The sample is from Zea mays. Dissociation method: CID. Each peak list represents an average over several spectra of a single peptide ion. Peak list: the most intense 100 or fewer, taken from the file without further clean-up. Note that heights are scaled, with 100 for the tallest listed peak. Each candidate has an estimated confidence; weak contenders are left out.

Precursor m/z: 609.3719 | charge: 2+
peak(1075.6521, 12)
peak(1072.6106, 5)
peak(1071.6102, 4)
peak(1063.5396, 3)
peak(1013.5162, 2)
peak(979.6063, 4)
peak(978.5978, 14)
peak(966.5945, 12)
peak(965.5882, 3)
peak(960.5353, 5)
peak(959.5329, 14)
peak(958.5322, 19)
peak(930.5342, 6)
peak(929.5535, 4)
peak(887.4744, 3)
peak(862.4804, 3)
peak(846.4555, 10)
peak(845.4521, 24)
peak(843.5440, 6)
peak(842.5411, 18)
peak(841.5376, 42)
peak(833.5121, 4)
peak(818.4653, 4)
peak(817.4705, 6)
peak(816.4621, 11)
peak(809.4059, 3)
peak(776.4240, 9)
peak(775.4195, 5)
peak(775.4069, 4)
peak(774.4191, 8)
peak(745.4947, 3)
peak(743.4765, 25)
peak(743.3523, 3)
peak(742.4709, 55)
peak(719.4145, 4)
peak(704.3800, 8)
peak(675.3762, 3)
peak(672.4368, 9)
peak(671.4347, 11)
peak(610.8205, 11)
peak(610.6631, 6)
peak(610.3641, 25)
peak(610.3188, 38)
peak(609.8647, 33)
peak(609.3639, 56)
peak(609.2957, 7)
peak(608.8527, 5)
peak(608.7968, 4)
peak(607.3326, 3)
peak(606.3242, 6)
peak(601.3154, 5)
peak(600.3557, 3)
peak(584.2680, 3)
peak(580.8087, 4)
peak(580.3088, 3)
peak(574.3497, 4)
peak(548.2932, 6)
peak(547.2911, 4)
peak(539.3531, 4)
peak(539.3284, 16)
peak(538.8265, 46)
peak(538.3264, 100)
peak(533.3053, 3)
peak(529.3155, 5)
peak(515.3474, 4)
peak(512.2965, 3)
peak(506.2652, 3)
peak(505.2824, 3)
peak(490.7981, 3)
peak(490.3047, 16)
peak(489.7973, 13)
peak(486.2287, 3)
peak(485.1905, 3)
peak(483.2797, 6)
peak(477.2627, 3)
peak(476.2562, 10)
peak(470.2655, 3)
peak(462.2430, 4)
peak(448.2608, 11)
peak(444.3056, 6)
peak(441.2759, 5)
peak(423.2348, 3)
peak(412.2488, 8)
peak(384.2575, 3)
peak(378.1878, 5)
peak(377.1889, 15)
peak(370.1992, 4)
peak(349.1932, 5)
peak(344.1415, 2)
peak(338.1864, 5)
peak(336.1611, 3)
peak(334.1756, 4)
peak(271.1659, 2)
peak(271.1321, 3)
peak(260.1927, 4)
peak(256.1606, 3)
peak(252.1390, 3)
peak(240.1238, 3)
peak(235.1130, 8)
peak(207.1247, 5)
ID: AAPHVAGVAALIK
Estimated confidence: 0.99
Monoisotopic mass: 1216.7292 Da
Peak labels: 538.3264 [y11++]; 609.3639 [precursor++]; 742.4709 [y8]; 538.8265 [y11++ iso1]; 841.5376 [y9]; 609.8647 [precursor++ iso1]; 743.4765 [y8 iso1]; 610.3641 [precursor++ iso2]; 845.4521 [b10]; 958.5322 [b11]; 842.5411 [y9 iso1]; 490.3047 [y10++ iso1]; 539.3284 [y11++ iso2]; 377.1889 [b4]; 959.5329 [b11 iso1]; 978.5978 [y10]; 489.7973 [y10++]; 1075.6521 [y11]; 671.4347 [y7]; 448.2608 [a5]; 846.4555 [b10 iso1]; 476.2562 [b5]; 672.4368 [y7 iso1]; 774.4191 [b9]; 235.1130 [int PH]; 930.5342 [a11]; 444.3056 [y4]; 843.5440 [y9 iso2]; 207.1247 [int PH-CO]; 378.1878 [b4 iso1]; 349.1932 [a4]; 775.4195 [b9 iso1]; 960.5353 [b11 iso2]; 1072.6106 [b12 iso1]; 260.1927 [y2]; 462.2430 [int PHVAG]; 547.2911 [b6]; 515.3474 [y5]; 979.6063 [y10 iso1]; 1071.6102 [b12]; 423.2348 [b10++]; 490.7981 [y10++ iso2]; 600.3557 [precursor-H2O++]; 477.2627 [b5 iso1]; 256.1606 [int AAL]